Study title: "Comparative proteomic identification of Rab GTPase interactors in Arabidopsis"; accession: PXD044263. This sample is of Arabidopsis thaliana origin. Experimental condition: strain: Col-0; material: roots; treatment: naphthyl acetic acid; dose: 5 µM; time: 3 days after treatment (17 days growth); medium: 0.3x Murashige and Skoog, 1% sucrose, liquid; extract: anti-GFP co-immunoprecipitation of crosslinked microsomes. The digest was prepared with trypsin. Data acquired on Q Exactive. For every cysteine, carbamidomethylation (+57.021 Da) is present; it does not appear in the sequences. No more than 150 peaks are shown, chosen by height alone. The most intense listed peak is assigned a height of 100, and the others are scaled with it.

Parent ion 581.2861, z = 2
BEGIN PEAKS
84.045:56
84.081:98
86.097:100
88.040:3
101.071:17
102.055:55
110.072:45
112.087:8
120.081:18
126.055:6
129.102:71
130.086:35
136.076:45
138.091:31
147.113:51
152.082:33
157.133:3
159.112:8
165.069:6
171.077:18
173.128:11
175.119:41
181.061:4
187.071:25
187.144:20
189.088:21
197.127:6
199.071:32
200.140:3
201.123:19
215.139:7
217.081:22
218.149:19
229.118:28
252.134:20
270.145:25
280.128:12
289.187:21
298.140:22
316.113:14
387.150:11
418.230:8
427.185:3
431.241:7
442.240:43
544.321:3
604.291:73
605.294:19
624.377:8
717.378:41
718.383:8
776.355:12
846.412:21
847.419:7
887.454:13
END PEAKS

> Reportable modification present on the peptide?
No, there is none to report.

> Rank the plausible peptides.
ESVEIGEEAAK (firm)

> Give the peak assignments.
84.05	imm(E-H2O)
84.08	imm(K-NH3)
86.10	imm(L/I)
102.06	a1
129.10	y1-H2O
130.09	y1-NH3
147.11	y1
187.07	internal GE
189.09	a2
199.07	b2-H2O
200.14	y2-H2O
201.12	y2-NH3
217.08	b2
218.15	y2
229.12	internal VE
289.19	y3
298.14	b3-H2O
316.11	internal GEE
387.15	internal GEEA
418.23	y4
427.19	b4-H2O
604.29	y6
605.29	y6 M+1
717.38	y7
718.38	y7 M+1
846.41	y8
847.42	y8 M+1